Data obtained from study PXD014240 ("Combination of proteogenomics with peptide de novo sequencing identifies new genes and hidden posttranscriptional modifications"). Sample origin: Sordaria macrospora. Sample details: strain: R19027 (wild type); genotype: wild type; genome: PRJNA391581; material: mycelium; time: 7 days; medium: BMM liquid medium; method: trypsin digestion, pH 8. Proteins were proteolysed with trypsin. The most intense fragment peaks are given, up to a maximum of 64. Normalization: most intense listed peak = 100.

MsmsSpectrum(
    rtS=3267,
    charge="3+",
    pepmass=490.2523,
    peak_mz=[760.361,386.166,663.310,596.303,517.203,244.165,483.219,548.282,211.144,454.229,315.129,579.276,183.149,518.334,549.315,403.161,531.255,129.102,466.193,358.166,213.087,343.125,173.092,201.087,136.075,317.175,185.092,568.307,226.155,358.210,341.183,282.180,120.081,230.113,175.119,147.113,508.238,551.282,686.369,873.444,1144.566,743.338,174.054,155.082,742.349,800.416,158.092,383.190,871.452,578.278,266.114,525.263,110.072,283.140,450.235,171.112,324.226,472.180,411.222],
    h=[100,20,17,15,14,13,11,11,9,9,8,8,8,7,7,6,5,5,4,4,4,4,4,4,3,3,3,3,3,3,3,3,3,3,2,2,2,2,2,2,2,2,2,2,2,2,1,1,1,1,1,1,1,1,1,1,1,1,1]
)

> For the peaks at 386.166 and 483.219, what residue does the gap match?
Measured gap 97.053 versus residue mass 97.053: a match to proline (P).

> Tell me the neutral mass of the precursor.
From (m/z − 1.00728) × 3 we get 1467.735 Da.

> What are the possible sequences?
AENAPIIPDW[Trp->Kynurenin]NPK [90%]

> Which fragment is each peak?
y1 = 147.113, y2 = 244.165, y3 = 358.210, y4 = 548.282, y5 = 663.310, y6 = 760.361, y7 = 873.444, b2 = 201.087, b3 = 315.129, b4 = 386.166, b5 = 483.219, b6 = 596.303, y1-18 = 129.102, y2-18 = 226.155, y3-17 = 341.183, y4-17 = 531.255, y6-18 = 742.349, y6-17 = 743.338, b5-17 = 466.193, b6-17 = 579.276, a2 = 173.092, a6 = 568.307, int PI-28 = 183.149, int PD-28 = 185.092, int PI = 211.144, int PD = 213.087, int API = 282.180, int NAP = 283.140, int PII = 324.226, int PDW[Trp->Kynurenin] = 403.161, int PDW[Trp->Kynurenin]N = 517.203

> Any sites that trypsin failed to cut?
No.

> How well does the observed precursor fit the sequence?
theoretical_mz=490.2525; error=-0.5 ppm.